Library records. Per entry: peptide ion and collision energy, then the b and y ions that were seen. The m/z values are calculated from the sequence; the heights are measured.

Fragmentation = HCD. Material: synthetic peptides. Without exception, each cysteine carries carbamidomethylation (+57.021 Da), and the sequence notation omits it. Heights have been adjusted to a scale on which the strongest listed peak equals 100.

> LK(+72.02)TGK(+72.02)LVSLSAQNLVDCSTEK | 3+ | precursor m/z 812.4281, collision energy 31
(147.11 43%) <y1+>
(276.16 32%) <y2+>
(312.64 12%) <y5++>
(314.21 77%) <b2+>
(336.70 26%) <b5++>
(377.20 35%) <y3+>
(393.24 16%) <b6++>
(415.26 15%) <b3+>
(419.68 9%) <y7++>
(442.78 47%) <b7++>
(464.24 38%) <y4+>
(472.28 55%) <b4+>
(486.29 25%) <b8++>
(586.35 44%) <b10++>
(624.27 9%) <y5+>
(672.39 100%) <b5+>
(742.92 8%) <b13++>
(776.37 5%) <y14++>
(785.48 84%) <b6+>
(799.46 12%) <b14++>
(838.36 8%) <y7+>
(884.55 45%) <b7+>
(971.58 15%) <b8+>
(1084.66 13%) <b9+>
(1171.69 5%) <b10+>
(1484.83 4%) <b13+>

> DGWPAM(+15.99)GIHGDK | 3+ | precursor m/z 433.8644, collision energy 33
(147.11 100%) <y1+>
(173.06 16%) <b2+>
(262.14 43%) <y2+>
(319.16 62%) <y3+>
(359.14 16%) <b3+>
(387.18 8%) <y7++>
(422.70 15%) <y8++>
(456.22 94%) <y4+>
(471.23 74%) <y9++>
(491.22 10%) <b9++>
(564.27 15%) <y10++>
(569.30 6%) <y5+>
(626.33 69%) <y6+>
(773.36 47%) <y7+>
(844.40 58%) <y8+>

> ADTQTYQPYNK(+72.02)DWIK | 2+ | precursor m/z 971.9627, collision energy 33
(147.11 14%) <y1+>
(187.07 12%) <b2+>
(260.20 10%) <y2+>
(288.12 15%) <b3+>
(416.18 8%) <b4+>
(446.28 18%) <y3+>
(517.23 19%) <b5+>
(561.30 17%) <y4+>
(632.32 9%) <y9++>
(680.29 7%) <b6+>
(761.42 12%) <y5+>
(875.46 16%) <y6+>
(1038.53 5%) <y7+>
(1135.58 100%) <y8+>
(1263.64 7%) <y9+>
(1426.70 9%) <y10+>
(1527.75 4%) <y11+>

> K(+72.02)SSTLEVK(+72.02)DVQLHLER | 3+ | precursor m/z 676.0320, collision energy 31
(175.12 100%) <y1+>
(277.66 24%) <y4++>
(288.16 53%) <b2+>
(295.16 25%) <b5++>
(304.16 40%) <y2+>
(375.19 17%) <b3+>
(409.22 1%) <b7++>
(417.25 35%) <y3+>
(447.76 11%) <y7++>
(476.24 6%) <b4+>
(505.27 13%) <y8++>
(509.28 9%) <b8++>
(554.30 37%) <y4+>
(589.32 8%) <b5+>
(605.33 45%) <y9++>
(654.87 33%) <y10++>
(667.39 66%) <y5+>
(718.36 12%) <b6+>
(719.39 13%) <y11++>
(775.93 9%) <y12++>
(795.45 50%) <y6+>
(805.43 2%) <b13++>
(826.45 9%) <y13++>
(869.97 3%) <y14++>
(894.52 29%) <y7+>
(913.49 19%) <y15++>
(926.49 2%) <b15++>
(1009.54 68%) <y8+>
(1017.55 2%) <b8+>
(1132.57 7%) <b9+>
(1209.66 52%) <y9+>
(1231.64 3%) <b10+>
(1308.73 14%) <y10+>
(1437.77 27%) <y11+>

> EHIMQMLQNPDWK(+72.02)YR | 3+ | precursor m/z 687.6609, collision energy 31
(175.12 18%) <y1+>
(267.11 18%) <b2+>
(320.15 7%) <b5++>
(338.18 15%) <y2+>
(380.19 30%) <b3+>
(442.21 7%) <b7++>
(468.73 13%) <y6++>
(511.23 4%) <b4+>
(538.30 21%) <y3+>
(611.79 1%) <b10++>
(639.29 30%) <b5+>
(724.38 70%) <y4+>
(762.34 100%) <b12++>
(770.33 23%) <b6+>
(839.40 25%) <y5+>
(841.39 2%) <y12++>
(862.40 3%) <b13++>
(883.42 6%) <b7+>
(936.46 90%) <y6+>
(1011.48 4%) <b8+>
(1050.50 24%) <y7+>
(1178.56 4%) <y8+>
(1681.78 3%) <y12+>

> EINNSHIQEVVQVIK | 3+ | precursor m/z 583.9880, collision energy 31
(147.11 100%) <y1+>
(244.17 31%) <y4++>
(260.20 45%) <y2+>
(293.70 7%) <y5++>
(359.27 24%) <y3+>
(471.22 16%) <b4+>
(487.32 20%) <y4+>
(558.25 12%) <b5+>
(586.39 36%) <y5+>
(596.86 30%) <y10++>
(632.32 1%) <b11++>
(640.37 21%) <y11++>
(685.46 21%) <y6+>
(697.39 30%) <y12++>
(754.41 33%) <y13++>
(810.96 2%) <y14++>
(814.50 9%) <y7+>
(936.45 1%) <b8+>
(942.56 14%) <y8+>
(1055.65 8%) <y9+>

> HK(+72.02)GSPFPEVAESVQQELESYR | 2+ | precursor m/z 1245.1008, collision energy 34
(175.12 39%) <y1+>
(338.18 100%) <y2+>
(1438.68 25%) <y12+>
(1763.84 52%) <y15+>

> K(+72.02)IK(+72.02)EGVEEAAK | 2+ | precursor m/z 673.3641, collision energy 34
(147.11 30%) <y1+>
(218.15 11%) <y2+>
(274.14 2%) <y5++>
(289.19 12%) <y3+>
(314.21 25%) <b2+>
(418.23 11%) <y4+>
(514.32 24%) <b3+>
(516.76 6%) <y9++>
(529.27 5%) <b8++>
(547.27 14%) <y5+>
(643.37 4%) <b4+>
(646.34 3%) <y6+>
(700.39 3%) <b5+>
(703.36 38%) <y7+>
(799.46 4%) <b6+>
(832.40 41%) <y8+>
(928.50 3%) <b7+>
(1032.52 100%) <y9+>
(1145.60 20%) <y10+>

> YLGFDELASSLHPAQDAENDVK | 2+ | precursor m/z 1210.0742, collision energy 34
(147.11 47%) <y1+>
(246.18 24%) <y2+>
(277.15 20%) <b2+>
(334.18 15%) <b3+>
(475.25 13%) <y4+>
(675.33 22%) <y6+>
(1086.51 100%) <y10+>
(1087.49 47%) <b20++>
(1223.57 25%) <y11+>
(1333.64 17%) <b12+>
(1423.68 16%) <y13+>

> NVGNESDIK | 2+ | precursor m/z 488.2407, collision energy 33
(147.11 100%) <y1+>
(214.12 9%) <b2+>
(260.20 64%) <y2+>
(271.14 26%) <b3+>
(296.15 2%) <y5++>
(375.22 10%) <y3+>
(385.18 8%) <b4+>
(462.26 2%) <y4+>
(591.30 99%) <y5+>
(861.43 54%) <y8+>

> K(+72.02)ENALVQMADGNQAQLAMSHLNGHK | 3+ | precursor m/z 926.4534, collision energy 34
(147.11 49%) <y1+>
(330.17 74%) <b2+>
(341.19 64%) <y3+>
(444.21 97%) <b3+>
(515.25 100%) <b4+>
(628.33 31%) <b5+>
(727.40 21%) <b6+>
(927.95 88%) <b17++>

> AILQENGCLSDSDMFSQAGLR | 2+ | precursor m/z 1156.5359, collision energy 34
(175.12 27%) <y1+>
(185.13 47%) <b2+>
(288.20 5%) <y2+>
(298.21 15%) <b3+>
(345.22 29%) <y3+>
(416.26 26%) <y4+>
(426.27 6%) <b4+>
(544.32 15%) <y5+>
(555.31 8%) <b5+>
(556.26 3%) <y10++>
(631.35 42%) <y6+>
(669.36 2%) <b6+>
(726.38 4%) <b7+>
(778.42 28%) <y7+>
(909.46 55%) <y8+>
(1024.49 20%) <y9+>
(1111.52 62%) <y10+>
(1226.55 43%) <y11+>
(1313.58 100%) <y12+>
(1426.66 51%) <y13+>
(1586.69 15%) <y14+>
(1643.72 39%) <y15+>
(1757.76 32%) <y16+>
(1886.80 18%) <y17+>

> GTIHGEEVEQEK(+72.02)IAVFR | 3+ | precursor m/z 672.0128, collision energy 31
(159.08 90%) <b2+>
(175.12 96%) <y1+>
(272.16 1%) <b3+>
(303.19 3%) <y5++>
(322.19 28%) <y2+>
(403.25 17%) <y6++>
(409.22 4%) <b4+>
(412.20 2%) <b8++>
(421.26 26%) <y3+>
(466.24 4%) <b5+>
(476.72 3%) <b9++>
(492.29 100%) <y4+>
(531.80 6%) <y8++>
(540.75 5%) <b10++>
(595.28 11%) <b6+>
(605.38 79%) <y5+>
(724.33 41%) <b7+>
(805.49 38%) <y6+>
(823.39 27%) <b8+>
(871.94 4%) <y14++>
(934.54 33%) <y7+>
(952.44 26%) <b9+>
(1062.59 13%) <y8+>
(1080.50 13%) <b10+>
(1209.54 22%) <b11+>
(1409.65 10%) <b12+>

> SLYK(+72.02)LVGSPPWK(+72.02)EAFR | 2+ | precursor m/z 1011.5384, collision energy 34
(175.12 13%) <y1+>
(201.12 7%) <b2+>
(322.19 3%) <y2+>
(364.19 30%) <b3+>
(393.22 6%) <y3+>
(522.27 6%) <y4+>
(551.79 4%) <y8++>
(564.30 19%) <b4+>
(677.39 7%) <b5+>
(722.38 3%) <y5+>
(1005.52 8%) <y7+>
(1102.57 95%) <y8+>
(1189.60 25%) <y9+>
(1246.62 100%) <y10+>
(1345.69 54%) <y11+>
(1458.77 26%) <y12+>
(1658.89 3%) <y13+>